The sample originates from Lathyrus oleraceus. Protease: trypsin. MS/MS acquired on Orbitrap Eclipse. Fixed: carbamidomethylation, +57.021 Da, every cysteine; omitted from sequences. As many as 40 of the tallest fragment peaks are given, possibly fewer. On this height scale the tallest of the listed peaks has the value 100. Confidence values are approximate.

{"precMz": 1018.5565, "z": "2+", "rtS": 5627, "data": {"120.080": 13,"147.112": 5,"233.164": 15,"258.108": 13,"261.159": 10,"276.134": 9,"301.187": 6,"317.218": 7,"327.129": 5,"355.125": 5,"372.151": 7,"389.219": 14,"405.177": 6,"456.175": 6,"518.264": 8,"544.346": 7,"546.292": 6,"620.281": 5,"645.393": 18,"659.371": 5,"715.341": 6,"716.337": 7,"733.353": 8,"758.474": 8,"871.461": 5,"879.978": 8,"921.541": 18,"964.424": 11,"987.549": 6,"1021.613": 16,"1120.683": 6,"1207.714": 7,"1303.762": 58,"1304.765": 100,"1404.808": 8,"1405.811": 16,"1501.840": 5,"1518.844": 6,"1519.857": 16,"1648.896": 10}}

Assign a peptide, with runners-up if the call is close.
LFQENTPSVVYITNLAVK (confidence 0.99)

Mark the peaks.
ion	m/z
immonium F	120.080
y_1	147.112
a_2	233.164
int. QE	258.108
b_2	261.159
int. FQ	276.134
y_3	317.218
int. QEN	372.151
b_3	389.219
int. FQE	405.177
b_4	518.264
y_5	544.346
int. PSVVY	546.292
y_6	645.393
b_6-H2O	715.341
b_6	733.353
y_7	758.474
y_8	921.541
y_12	1303.762
y_13	1404.808
y_14-NH3	1501.840
y_14	1518.844

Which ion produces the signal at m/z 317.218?
m/z 317.218 is due to y_3, that is, the last 3 residues (AVK), charge 1+.